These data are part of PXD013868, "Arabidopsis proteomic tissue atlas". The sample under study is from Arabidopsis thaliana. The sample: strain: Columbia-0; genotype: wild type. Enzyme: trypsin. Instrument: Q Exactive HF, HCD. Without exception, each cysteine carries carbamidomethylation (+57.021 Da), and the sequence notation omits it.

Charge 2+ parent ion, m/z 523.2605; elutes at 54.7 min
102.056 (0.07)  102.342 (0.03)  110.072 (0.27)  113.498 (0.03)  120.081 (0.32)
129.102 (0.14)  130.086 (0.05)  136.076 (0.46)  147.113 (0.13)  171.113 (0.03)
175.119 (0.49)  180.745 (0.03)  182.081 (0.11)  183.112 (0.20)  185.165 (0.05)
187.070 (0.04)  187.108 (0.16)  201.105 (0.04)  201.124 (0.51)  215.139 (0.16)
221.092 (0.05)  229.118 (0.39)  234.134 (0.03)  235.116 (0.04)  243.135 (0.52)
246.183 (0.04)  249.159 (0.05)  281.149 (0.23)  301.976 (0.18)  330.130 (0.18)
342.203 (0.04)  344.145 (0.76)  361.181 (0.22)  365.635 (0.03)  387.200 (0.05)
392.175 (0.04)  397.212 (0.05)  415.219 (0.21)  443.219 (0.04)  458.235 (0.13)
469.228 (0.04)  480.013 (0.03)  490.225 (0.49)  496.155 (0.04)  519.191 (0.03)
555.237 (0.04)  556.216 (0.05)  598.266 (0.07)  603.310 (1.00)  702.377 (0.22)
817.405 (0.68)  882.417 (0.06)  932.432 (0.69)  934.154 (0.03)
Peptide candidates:
1) IDDVLEADR - very strong, 99%
Mods: none
Elemental formula: C43H72N12O18
Mass error: -2.2 ppm
Intensity explained: 64%
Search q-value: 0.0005
Order not fixed by the main ion series: A7-D8
Peak annotations: 175.119 (y1), 361.181 (y3), 490.225 (y4), 603.310 (y5), 702.377 (y6), 817.405 (y7), 932.432 (y8), 229.118 (b2), 344.145 (b3), 201.124 (a2), 187.070 (int AD), 215.139 (int LE-CO), 243.135 (int LE), 330.130 (int DDV), 342.203 (int VLE), 102.056 (immonium E)